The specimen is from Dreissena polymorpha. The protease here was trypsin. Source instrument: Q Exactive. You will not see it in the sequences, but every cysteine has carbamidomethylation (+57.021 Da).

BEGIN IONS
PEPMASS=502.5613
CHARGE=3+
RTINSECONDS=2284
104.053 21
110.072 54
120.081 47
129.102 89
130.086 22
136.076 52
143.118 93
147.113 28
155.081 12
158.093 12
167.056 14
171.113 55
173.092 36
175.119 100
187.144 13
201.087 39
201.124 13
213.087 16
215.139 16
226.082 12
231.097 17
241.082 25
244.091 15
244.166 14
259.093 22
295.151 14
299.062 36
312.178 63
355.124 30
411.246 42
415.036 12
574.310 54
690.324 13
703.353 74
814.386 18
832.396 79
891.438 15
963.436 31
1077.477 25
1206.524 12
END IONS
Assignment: VAEENMEEYVHR - near certain
Mods: none; Molecular formula: C63H96N18O23S; Error: +0.3 ppm; Bond coverage: 10 of 11; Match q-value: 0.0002; Neutral mass: 1504.662 Da; Stretches of unproven order: V1-A2
Annotated peaks: [(175.119, "y1"), (143.118, "a2"), (832.396, "y6"), (703.353, "y5"), (312.178, "y2"), (171.113, "b2"), (574.310, "y4"), (110.072, "immonium H"), (136.076, "immonium Y"), (411.246, "y3"), (201.087, "int. AE"), (173.092, "int. AE-28"), (963.436, "y7"), (241.082, "int. EE-18"), (1077.477, "y8"), (259.093, "int. EE"), (104.053, "immonium M"), (814.386, "y6-18"), (231.097, "int. EE-28"), (244.091, "int. EN"), (295.151, "y2-17"), (158.093, "y1-17"), (226.082, "int. EN-18"), (1206.524, "y9")]